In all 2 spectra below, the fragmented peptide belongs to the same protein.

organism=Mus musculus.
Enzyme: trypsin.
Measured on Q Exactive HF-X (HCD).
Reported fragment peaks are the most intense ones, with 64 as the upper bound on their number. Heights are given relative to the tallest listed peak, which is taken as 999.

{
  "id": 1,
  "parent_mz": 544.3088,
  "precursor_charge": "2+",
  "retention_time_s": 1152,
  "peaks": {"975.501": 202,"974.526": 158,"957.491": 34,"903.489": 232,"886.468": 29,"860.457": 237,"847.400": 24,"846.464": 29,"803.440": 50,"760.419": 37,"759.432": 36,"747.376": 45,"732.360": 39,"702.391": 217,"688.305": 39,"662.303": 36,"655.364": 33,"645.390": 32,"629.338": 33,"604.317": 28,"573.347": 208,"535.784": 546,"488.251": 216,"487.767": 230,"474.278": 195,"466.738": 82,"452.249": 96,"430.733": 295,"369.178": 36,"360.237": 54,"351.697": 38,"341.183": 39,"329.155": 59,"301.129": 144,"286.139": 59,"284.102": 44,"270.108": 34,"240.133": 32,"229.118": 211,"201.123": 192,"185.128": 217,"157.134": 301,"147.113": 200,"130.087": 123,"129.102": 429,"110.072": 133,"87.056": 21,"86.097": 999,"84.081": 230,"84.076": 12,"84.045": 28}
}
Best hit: IAGSNLQKEK
Match confidence: high
Annotated peaks: 86.097 Imm-L/I, 129.102 y1-H2O, 157.134 a2, 903.489 y8, 487.767 y9²⁺, 84.081 Imm-K-NH3, 185.128 b2, 147.113 y1, 974.526 y9, 130.087 y1-NH3, 452.249 y8²⁺, 759.432 y6, 957.491 y9-NH3, 645.390 y5, 886.468 y8-NH3, 846.464 y7, 84.045 Imm-E-H2O, 87.056 Imm-N
Another precursor seems to contribute: LDGTEVNGRK/2 at m/z 544.79, with 229.118 b2, 286.139 b3, 360.237 y3, 474.278 y4, 573.347 y5, 702.391 y6, 803.440 y7, 860.457 y8

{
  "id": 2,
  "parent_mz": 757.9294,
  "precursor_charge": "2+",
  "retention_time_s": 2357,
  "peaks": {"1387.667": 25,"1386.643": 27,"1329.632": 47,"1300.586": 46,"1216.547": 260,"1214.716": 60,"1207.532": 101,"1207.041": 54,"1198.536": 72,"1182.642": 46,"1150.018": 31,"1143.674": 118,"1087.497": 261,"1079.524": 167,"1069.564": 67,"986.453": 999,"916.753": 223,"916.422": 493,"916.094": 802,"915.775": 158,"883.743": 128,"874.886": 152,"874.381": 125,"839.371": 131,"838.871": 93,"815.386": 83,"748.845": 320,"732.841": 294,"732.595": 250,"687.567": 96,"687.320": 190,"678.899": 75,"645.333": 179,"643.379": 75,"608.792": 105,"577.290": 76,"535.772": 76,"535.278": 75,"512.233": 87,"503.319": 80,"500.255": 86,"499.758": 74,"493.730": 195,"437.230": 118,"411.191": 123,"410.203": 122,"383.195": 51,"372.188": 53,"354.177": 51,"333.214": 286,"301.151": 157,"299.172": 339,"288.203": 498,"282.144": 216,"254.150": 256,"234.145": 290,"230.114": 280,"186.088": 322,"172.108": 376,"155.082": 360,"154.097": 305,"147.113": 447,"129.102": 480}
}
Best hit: SAAAAGADKAVVGIVSK
Match confidence: high
Annotated peaks: 129.102 y1-H2O, 147.113 y1, 234.145 y2, 333.214 y3, 230.114 b3, 301.151 b4, 1143.674 y12, 503.319 y5, 678.899 y15²⁺, 643.379 y14²⁺, 1069.564 b13, 1214.716 y13, 372.188 b5, 354.177 b5-H2O, 1182.642 b14
Another precursor seems to contribute: QGIETPEDQNDLR/2 at m/z 757.86, with 186.088 b2, 288.203 y2, 299.172 b3, 645.333 y5, 986.453 y8, 1087.497 y9, 1216.547 y10, 1329.632 y11, 1386.643 y12

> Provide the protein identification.
Breast cancer type 1 susceptibility protein homolog (Brca1, P48754).